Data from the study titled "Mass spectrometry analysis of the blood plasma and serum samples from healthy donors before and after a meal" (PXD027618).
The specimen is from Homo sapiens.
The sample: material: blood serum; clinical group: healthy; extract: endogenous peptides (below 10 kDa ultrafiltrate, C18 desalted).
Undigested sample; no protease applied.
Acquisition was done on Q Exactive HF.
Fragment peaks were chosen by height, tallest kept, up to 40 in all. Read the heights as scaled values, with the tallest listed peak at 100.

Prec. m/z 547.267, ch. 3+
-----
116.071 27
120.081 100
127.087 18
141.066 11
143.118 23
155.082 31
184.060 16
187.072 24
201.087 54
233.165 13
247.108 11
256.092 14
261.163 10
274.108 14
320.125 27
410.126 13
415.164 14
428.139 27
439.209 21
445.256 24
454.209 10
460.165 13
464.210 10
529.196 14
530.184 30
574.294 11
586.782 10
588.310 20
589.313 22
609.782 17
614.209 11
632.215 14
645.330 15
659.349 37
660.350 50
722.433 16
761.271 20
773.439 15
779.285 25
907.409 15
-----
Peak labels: y1 +P = 116.071, y8 = 907.409, y8^2 = 454.209, y11^2 +PDV = 609.782, a2 = 143.118
Possible peptides:
* GLPGPPDVPDHAAYHP (0.60)
Precursor neutral mass: 1638.779 Da